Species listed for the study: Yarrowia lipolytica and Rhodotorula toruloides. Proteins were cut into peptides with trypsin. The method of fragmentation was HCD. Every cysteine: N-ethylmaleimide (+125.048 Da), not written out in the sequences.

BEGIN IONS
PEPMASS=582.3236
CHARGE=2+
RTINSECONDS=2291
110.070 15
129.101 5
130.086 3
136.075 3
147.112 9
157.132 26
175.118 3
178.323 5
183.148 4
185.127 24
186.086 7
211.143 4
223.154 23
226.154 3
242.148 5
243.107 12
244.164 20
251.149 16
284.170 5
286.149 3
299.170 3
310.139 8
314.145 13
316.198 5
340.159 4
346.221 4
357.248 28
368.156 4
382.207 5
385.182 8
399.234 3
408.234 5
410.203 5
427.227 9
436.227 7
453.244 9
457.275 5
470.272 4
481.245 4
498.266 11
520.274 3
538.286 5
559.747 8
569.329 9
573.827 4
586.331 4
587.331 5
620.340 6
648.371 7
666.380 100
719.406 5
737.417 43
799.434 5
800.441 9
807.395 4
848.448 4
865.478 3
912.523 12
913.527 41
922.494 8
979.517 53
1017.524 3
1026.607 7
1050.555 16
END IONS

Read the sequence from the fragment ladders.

Precursor m/z 582.3236 at 2+ works out to 1162.633 Da neutral mass.

The y series is read from the C-terminus and starts from water plus a proton (19.018):
y1 147.112: +128.094 = K
y3 357.248: +210.136 = a gap that fits L/I + P (order open)
y5 569.329: +212.081 = a gap that fits D + P (order open)
y6 666.380: +97.051 = P
y7 737.417: +71.037 = A
y8 865.478: +128.061 = Q
y9 922.494: +57.016 = G
y10 979.517: +57.023 = G
y11 1050.555: +71.038 = A
How far from the last y ion to MH+? 113.08 = L/I

Starting from a proton (1.007), the b series reads from the N-terminus:
b2 185.127: +184.120 = a gap that fits A + L/I (order open)
b3 242.148: +57.021 = G
b4 299.170: +57.022 = G
b5 427.227: +128.057 = Q
b6 498.266: +71.039 = A
b? 807.395: +309.129 = unidentified residues
b? 1017.524: +210.129 = a gap that fits L/I + P (order open)
Interval from the last b ion to the full peptide (MH+ less H2O): 128.11 = K

Reading, N- to C-terminus: LAGGQAP(212.081 Da)(210.129 Da)K (unresolved stretches are given as masses). Any L could be I.

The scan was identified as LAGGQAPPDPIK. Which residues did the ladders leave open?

PD accounts for the 212.081 gap (calc. 212.080).
PI accounts for the 210.129 gap (calc. 210.137).
Peptide mass: 1162.635 Da (calculated).

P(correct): 95%
Annotation:
ion	m/z
y1-H2O	129.101
y1-NH3	130.086
y1	147.112
a2	157.132
int. PI-CO	183.148
b2	185.127
int. GQ	186.086
int. PI	211.143
b3	242.148
int. GGQ	243.107
b4	299.170
int. PPD	310.139
int. AGGQ	314.145
y3	357.248
a5	399.234
b5-NH3	410.203
b5	427.227
y9-NH3++	453.244
a6	470.272
b6-NH3	481.245
b6	498.266
int. PPDPI	520.274
y5	569.329
y6-H2O	648.371
y6	666.380
y7-H2O	719.406
y7	737.417
b9	807.395
y8-NH3	848.448
y8	865.478
y9	922.494
y10	979.517
b11	1017.524
y11	1050.555